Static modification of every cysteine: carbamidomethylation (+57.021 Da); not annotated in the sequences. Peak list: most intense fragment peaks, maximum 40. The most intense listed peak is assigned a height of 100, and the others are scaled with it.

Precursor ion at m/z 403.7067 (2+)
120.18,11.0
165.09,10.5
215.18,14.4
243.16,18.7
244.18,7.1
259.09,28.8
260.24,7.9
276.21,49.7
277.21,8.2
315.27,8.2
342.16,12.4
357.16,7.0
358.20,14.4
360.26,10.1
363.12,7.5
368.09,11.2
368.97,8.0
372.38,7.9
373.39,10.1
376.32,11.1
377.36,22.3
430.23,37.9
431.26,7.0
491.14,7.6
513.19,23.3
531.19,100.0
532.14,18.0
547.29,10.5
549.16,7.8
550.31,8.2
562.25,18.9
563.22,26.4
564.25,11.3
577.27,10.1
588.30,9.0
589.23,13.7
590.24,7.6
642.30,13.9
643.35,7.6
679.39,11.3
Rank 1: FQTPADK
Estimated probability: 60%
Ions assigned:
b(2)-NH3+ 259.09
b(2)+ 276.21
y(3)-H2O+ 315.27
b(3)-NH3+ 360.26
b(3)+ 377.36
y(4)+ 430.23
y(4)+ M+1 431.26
y(5)+ 531.19
y(5)+ M+1 532.14
b(6)-H2O+ or y(6)-NH3+ 642.30

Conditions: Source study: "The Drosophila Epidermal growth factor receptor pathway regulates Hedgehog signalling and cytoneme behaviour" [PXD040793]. Organism(s): Drosophila melanogaster. Experimental condition: material: whole larvae; genotype: act-Gal4, Gal80ts > UAS-RFP; treatment: RFP-Trap pull-down of RFP alone (control); time: 18 h transgene expression; extract: RFP-Trap immunoprecipitate. Digestion: trypsin. Run on LTQ Orbitrap Velos, fragmented with CID. Fragment tolerance: 0.5 m/z.